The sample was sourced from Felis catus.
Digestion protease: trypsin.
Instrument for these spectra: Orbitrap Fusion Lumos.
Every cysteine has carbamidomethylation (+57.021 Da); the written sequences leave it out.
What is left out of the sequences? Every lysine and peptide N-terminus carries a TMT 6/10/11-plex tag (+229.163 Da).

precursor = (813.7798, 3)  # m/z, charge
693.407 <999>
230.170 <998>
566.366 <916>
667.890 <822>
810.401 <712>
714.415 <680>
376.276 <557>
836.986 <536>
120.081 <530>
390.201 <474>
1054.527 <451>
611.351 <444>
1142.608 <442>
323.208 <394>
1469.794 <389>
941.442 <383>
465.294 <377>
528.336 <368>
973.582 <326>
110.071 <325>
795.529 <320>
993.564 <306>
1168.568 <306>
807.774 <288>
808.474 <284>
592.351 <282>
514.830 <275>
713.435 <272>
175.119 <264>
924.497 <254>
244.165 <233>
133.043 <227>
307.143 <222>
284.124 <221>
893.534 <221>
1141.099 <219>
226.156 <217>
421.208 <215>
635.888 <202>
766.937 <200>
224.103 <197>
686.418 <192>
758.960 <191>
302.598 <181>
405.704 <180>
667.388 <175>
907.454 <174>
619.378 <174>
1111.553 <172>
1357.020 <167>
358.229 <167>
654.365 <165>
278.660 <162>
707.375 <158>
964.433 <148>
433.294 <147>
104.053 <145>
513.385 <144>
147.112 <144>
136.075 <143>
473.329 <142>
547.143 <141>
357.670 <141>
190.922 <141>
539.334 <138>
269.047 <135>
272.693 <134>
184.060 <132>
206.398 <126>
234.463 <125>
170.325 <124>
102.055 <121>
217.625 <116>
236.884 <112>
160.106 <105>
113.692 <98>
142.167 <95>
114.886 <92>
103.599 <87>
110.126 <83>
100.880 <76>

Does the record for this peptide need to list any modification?
None.

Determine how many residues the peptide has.
Residue count: 15.

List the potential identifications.
NVKEVLEDFAEDSEK, probability 0.99

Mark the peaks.
immonium E at 102.055 | immonium F at 120.081 | whole tag at 230.170 | y1 at 376.276 | b4++ at 465.294 | b5++ at 514.830 | y3 at 592.351 | b7++ at 635.888 | b8++ at 693.407 | y4 at 707.375 | b9++ at 766.937 | precursor-H2O+++ at 807.774 | y6 at 907.454 | b12++ at 924.497 | y7 at 1054.527

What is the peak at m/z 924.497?
m/z 924.497 is assigned as b12++, that is, the first 12 residues (NVKEVLEDFAED), charge 2+.

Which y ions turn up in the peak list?
y1, y3, y4, y6 and y7.